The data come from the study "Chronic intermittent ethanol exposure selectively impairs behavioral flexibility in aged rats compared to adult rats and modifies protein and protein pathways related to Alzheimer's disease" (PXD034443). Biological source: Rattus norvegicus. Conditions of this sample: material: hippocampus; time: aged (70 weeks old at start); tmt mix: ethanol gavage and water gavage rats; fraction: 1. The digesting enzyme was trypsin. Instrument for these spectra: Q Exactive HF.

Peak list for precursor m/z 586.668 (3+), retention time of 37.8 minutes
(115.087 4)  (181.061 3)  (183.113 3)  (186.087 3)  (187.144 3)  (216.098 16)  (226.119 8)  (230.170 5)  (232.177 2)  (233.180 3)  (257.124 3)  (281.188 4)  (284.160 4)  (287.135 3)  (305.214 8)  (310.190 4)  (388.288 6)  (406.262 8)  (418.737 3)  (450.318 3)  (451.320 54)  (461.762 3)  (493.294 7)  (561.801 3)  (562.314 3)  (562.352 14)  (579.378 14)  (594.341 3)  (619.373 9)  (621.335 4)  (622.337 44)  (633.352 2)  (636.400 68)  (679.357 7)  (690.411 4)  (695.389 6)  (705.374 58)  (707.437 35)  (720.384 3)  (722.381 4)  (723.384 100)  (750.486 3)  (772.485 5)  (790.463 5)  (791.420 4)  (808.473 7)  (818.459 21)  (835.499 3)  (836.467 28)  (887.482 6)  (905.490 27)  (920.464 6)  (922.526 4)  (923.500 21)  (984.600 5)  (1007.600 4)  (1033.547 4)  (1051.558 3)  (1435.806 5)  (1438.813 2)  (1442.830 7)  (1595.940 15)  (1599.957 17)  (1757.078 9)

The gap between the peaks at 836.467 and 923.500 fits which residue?
The observed gap, 87.033, agrees with the residue mass of serine (S), 87.032.

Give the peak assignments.
| m/z | ion |
|---|---|
| 451.320 | y1 |
| 579.378 | y2 |
| 636.400 | y3 |
| 707.437 | y4 |
| 835.499 | y5 |
| 922.526 | y6 |
| 633.352 | y9++ |
| 406.262 | b1 |
| 493.294 | b2 |
| 622.337 | b3 |
| 723.384 | b4 |
| 836.467 | b5 |
| 923.500 | b6 |
| 1051.558 | b7 |
| 562.352 | y2-NH3 |
| 619.373 | y3-NH3 |
| 310.190 | y3-NH3++ |
| 690.411 | y4-NH3 |
| 705.374 | b4-H2O |
| 818.459 | b5-H2O |
| 905.490 | b6-H2O |
| 1033.547 | b7-H2O |
| 594.341 | a3 |
| 695.389 | a4 |
| 808.473 | a5 |
| 186.087 | int GQ |
| 216.098 | int SQ |
| 257.124 | int QAG |
| 287.135 | int SQA |
| 305.214 | cleaved tag |

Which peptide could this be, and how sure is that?
1. (tmtpro)-TSETLSQAGQK(tmtpro) (0.99)